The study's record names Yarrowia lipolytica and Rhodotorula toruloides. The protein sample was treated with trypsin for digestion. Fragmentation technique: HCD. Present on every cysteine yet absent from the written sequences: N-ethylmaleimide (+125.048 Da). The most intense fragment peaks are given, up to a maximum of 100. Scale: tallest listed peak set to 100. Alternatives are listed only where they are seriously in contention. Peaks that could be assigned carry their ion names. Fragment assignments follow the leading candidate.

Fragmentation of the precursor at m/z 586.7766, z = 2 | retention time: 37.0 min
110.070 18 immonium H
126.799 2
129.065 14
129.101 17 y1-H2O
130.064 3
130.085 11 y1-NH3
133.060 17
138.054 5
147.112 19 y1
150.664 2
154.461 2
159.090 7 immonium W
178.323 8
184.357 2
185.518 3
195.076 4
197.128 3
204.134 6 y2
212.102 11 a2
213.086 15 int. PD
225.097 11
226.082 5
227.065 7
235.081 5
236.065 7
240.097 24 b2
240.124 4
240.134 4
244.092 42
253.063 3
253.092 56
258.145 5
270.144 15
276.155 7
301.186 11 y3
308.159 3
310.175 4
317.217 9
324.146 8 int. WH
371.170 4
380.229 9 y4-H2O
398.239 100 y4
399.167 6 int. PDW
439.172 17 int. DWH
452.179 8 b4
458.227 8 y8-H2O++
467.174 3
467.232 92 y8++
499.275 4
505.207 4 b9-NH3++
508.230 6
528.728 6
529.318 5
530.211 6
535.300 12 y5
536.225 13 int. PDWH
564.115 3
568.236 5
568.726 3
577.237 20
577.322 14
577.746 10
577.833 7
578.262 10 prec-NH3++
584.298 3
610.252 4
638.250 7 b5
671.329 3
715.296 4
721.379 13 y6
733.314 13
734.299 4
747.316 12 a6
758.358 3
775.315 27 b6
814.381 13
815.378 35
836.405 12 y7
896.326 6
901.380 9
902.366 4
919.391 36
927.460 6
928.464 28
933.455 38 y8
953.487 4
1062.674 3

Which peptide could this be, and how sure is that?
(-17.03)-QQPDWHPPGK - confident

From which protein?
Salivary gland secretion 1 (FGENESH: predicted gene_10.133, A0A0K3CLX0, Rhodotorula toruloides), residues 173 to 182; the same sequence is also encoded elsewhere (other genes: 2).

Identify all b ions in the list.
b2, b4, b5 and b6.

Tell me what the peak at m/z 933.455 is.
The signal at m/z 933.455 is annotated y8: the last 8 residues (PDWHPPGK), charge 1+.

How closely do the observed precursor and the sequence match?
The mass error is -2.1 ppm, as the calculated m/z is 586.7778.